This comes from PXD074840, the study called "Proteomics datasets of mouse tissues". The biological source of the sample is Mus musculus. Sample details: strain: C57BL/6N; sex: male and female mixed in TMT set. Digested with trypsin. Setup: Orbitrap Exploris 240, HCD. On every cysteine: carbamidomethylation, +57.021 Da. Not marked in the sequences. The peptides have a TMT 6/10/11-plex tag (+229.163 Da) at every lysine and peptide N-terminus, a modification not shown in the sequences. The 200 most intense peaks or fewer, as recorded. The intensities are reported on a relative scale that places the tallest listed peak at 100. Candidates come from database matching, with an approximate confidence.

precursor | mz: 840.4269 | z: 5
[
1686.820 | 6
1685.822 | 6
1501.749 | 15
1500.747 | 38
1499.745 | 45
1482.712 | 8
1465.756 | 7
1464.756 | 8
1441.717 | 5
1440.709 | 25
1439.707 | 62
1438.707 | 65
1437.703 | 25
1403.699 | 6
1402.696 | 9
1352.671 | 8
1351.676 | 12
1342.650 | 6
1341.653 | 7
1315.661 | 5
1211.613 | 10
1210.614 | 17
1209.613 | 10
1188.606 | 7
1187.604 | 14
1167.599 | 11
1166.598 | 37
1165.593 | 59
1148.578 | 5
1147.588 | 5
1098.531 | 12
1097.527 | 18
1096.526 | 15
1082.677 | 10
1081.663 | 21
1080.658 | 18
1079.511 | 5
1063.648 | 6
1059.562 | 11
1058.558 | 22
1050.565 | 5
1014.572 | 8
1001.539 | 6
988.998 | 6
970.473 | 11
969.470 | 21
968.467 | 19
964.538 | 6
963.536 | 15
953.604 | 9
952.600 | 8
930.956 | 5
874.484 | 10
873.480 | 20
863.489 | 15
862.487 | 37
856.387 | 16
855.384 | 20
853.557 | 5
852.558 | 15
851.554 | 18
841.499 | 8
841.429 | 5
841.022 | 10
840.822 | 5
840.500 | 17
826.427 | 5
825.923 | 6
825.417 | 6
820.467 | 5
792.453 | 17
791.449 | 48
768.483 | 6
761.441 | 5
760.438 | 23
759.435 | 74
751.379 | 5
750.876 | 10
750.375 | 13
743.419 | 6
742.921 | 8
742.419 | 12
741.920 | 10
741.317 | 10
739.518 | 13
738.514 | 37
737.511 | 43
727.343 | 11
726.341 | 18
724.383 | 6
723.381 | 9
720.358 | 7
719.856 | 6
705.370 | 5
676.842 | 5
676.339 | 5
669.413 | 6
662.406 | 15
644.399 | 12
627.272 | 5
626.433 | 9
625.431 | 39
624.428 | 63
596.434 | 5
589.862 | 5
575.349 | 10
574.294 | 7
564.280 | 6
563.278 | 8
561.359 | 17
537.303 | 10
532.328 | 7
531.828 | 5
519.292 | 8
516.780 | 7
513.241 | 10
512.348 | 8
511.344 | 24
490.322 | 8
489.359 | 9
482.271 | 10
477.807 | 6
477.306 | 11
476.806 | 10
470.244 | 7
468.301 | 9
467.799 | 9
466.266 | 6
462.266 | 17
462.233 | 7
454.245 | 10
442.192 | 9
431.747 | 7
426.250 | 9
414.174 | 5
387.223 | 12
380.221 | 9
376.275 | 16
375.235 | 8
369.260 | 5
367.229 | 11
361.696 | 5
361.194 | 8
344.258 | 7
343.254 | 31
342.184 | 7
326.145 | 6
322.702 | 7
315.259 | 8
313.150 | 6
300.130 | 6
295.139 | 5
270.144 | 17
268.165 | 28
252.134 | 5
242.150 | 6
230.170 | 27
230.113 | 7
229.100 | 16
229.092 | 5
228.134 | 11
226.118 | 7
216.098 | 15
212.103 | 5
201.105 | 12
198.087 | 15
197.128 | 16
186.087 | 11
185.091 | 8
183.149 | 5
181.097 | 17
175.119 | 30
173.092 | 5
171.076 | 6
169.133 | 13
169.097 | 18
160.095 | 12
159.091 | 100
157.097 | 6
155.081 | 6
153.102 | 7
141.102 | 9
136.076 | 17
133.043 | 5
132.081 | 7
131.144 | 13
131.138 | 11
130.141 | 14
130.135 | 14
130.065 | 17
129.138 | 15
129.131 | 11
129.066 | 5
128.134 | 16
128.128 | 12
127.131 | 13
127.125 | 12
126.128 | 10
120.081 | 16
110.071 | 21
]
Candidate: LFATEATSDWLNANNVPATPVAWPSQEGQNPSLSSIR, 99%
Molecular formula: C183[13C]4H286N49[15N]O60; Protein match: Carbamoyl-phosphate synthase [ammonia], mitochondrial (Cps1, Q8C196); Organism: Mus musculus; Precursor neutral mass: 4197.098 Da
Peak labels: immonium W = 159.091, y7 = 759.435, b9 = 1165.593, b5 = 791.449, y14 = 1499.745, y14 M+1 = 1500.747, b9 M+1 = 1166.598, b6 = 862.487, b1 = 343.254, y1 = 175.119, internal-VPA = 268.165, whole tag = 230.170, y7 M+1 = 760.438, y10 = 1058.558, y8 = 873.480, internal-PA = 169.097, b3 = 561.359, b5 M+1 = 792.453, internal-PAT = 270.144, y4 = 462.266, reporter ion = 128.134, immonium F = 120.081, internal-VP = 197.128, internal-SQ-H2O = 198.087, internal-SQ = 216.098, reporter ion = 129.138, b4 = 662.406, y14 M+2 = 1501.749, b7 = 963.536, b6 M+1 = 863.489, y11 = 1187.604, reporter ion = 130.141, reporter ion = 130.135, internal-VP-CO = 169.133, reporter ion = 127.131, y14²⁺ = 750.375, reporter ion = 131.144, reporter ion = 128.128, b10 = 1351.676, reporter ion = 127.125, immonium W M+1 = 160.095, b4-H2O = 644.399, internal-NA = 186.087, b9 M+2 = 1167.599, y10 M+1 = 1059.562, reporter ion = 129.131, internal-LN = 228.134, reporter ion = 131.138, y8 M+1 = 874.484, reporter ion = 126.128, y14²⁺ M+1 = 750.876, y23-NH3²⁺ = 1209.613, internal-PVAW = 454.245, y5 = 575.349, internal-PATPVA = 537.303, y13 = 1402.696, y7²⁺ = 380.221, internal-PA-CO = 141.102, internal-PSQE = 442.192, b2 = 490.322, a1 = 315.259, b10 M+1 = 1352.671, y3 = 375.235, y14-NH3 = 1482.712, b11 = 1464.756, internal-PS = 185.091, y11 M+1 = 1188.606, b11 M+1 = 1465.756, b1 M+1 = 344.258, internal-PATPV = 466.266, internal-NAN = 300.130, b7 M+1 = 964.538, y13 M+1 = 1403.699, y15 M+1 = 1686.820, y9 = 1001.539, internal-AT-H2O = 155.081, y15 = 1685.822, internal-PSQ = 313.150, internal-PS-CO = 157.097, internal-NANN = 414.174, b9-H2O = 1147.588, internal-PAT-H2O = 252.134, internal-PSQEGQ = 627.272, b8 = 1050.565, y12 = 1315.661, internal-PSQ-H2O = 295.139, internal-NN = 229.092, y14²⁺ M+2 = 751.379, internal-AT = 173.092, internal-NP = 212.103, y7 M+2 = 761.441
Likely also present: IPALLNTQPMLQLEYTATDR, charge 3, m/z 839.79; its peaks: y4 = 462.233, b3 = 511.344, y5 = 563.278, b4 = 624.428, y6 = 726.341, b5 = 737.511, b6 = 851.554, y7 = 855.384, b7 = 952.600, y8 = 968.467, b8 = 1080.658, y9 = 1096.526, y12 = 1437.703